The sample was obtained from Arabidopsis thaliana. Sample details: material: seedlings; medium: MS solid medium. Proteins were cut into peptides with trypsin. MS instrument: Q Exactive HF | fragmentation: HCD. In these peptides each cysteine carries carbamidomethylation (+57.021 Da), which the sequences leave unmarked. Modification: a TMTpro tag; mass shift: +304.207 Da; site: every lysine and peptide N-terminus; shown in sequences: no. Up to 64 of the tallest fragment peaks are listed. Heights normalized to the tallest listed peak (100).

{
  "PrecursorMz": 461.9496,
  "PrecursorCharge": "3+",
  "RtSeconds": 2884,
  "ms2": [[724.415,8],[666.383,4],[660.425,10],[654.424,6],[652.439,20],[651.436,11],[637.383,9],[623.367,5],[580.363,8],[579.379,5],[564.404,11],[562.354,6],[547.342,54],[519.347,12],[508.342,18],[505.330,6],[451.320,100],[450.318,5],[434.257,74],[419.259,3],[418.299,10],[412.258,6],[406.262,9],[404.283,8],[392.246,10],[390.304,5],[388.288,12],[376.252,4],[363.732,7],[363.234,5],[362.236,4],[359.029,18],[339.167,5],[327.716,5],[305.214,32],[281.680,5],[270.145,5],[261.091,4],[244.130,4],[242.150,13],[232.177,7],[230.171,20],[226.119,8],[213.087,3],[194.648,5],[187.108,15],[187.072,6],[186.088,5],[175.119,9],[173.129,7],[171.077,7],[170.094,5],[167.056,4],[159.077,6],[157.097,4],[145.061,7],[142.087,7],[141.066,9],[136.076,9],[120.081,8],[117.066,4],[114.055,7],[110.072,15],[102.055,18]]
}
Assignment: ELLSGEK
Confidence: 0.65
Close rivals: EILSGEK (0.25)
Leucine and isoleucine cannot be told apart here.
Neutral mass: 1382.827 Da
Peaks accounted for under the best match: [(451.32, "y1"), (580.36, "y2"), (637.38, "y3"), (724.42, "y4"), (434.26, "b1"), (547.34, "b2"), (660.43, "b3"), (562.35, "y2-H2O"), (281.68, "y2-H2O 2+"), (406.26, "a1"), (519.35, "a2"), (117.07, "SG-CO internal"), (145.06, "SG internal"), (159.08, "GE-CO internal"), (187.07, "GE internal"), (102.06, "imm(E)"), (305.21, "intact tag")]